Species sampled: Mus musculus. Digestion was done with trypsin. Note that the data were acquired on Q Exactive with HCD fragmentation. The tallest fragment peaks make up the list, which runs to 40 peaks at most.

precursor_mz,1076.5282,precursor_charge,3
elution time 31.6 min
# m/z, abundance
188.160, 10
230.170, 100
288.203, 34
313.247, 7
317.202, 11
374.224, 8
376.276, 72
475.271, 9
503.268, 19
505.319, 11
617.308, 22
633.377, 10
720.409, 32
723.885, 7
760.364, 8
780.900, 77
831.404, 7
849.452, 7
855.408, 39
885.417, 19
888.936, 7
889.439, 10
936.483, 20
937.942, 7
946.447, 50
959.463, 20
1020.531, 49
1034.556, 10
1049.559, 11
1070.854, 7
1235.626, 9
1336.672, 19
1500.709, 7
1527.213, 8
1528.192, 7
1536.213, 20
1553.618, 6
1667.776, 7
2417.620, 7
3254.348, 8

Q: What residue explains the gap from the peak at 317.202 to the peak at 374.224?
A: A difference of 57.022 is observed; it matches glycine (G), residue mass 57.021.

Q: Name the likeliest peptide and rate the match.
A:
  (tmt)-SGENE(me)AQK(tmt)EDSEDTGELSESQEK(tmt) (90%)

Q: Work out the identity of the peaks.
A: 230.170: tag ion, 317.202: b1, 374.224: b2, 376.276: y1, 475.271: a3, 503.268: b3, 505.319: y2, 617.308: b4, 633.377: y3, 720.409: y4, 760.364: b5, 780.900: b10(2+), 831.404: b6, 849.452: y5, 888.936: b12(2+), 889.439: b12(2+)+i, 936.483: y6, 937.942: b13-NH3(2+), 946.447: b13(2+), 959.463: b7, 1049.559: y7, 1070.854: parent-NH3(3+), 1235.626: y9, 1336.672: y10, 1667.776: y13